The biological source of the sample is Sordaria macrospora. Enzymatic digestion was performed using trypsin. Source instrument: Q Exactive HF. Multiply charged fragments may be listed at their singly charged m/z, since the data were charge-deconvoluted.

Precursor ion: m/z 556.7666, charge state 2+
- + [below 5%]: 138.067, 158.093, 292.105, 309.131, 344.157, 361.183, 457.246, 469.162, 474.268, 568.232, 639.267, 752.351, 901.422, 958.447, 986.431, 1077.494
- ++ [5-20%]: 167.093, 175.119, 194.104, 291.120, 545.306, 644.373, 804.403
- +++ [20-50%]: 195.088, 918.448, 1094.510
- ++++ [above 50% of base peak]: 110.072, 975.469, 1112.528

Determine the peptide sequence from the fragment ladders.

Neutral precursor mass: 1111.519 Da, from m/z 556.7666 at charge 2+.

In the y series, reading runs from the C-terminus and begins at water plus a proton (19.018):
y1 175.119: +156.101 = R
y ion 361.183: +186.064 = a gap consistent with W, or A + D, or E + G
y ion 474.268: +113.085 = L/I
y ion 545.306: +71.038 = A
y ion 644.373: +99.067 = V
y ion 804.403: +160.030 = C(+57.02)
y ion 918.448: +114.045 = N
y ion 975.469: +57.021 = G
From the final y ion to the whole peptide (MH+): 137.06 = H

b fragments, read from the N-terminus, starting with one proton (1.007):
b2 195.088: +194.081 = a gap consistent with G + H
b3 309.131: +114.043 = N
b4 469.162: +160.031 = C(+57.02)
b5 568.232: +99.070 = V
b6 639.267: +71.035 = A
b7 752.351: +113.084 = L/I
Final b -> MH+ less water: 342.16 = a gap consistent with R + W

These singly charged ions give only part of the sequence: HGNC(cam)VAL[186.064]R. I and L are not distinguished.

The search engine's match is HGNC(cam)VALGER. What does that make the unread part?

186.064 = GE (calculated 186.064)
Total: 1111.519 Da calculated, 1111.519 Da from the precursor.

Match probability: 99%
Fragment annotation:
110.072 → immonium H
158.093 → y1-NH3
167.093 → a2
175.119 → y1
195.088 → b2
291.120 → b3-H2O
292.105 → b3-NH3
309.131 → b3
344.157 → y3-NH3
361.183 → y3
457.246 → y4-NH3
469.162 → b4
474.268 → y4
545.306 → y5
568.232 → b5
639.267 → b6
644.373 → y6
752.351 → b7
804.403 → y7
901.422 → y8-NH3
918.448 → y8
958.447 → y9-NH3
975.469 → y9
1112.528 → p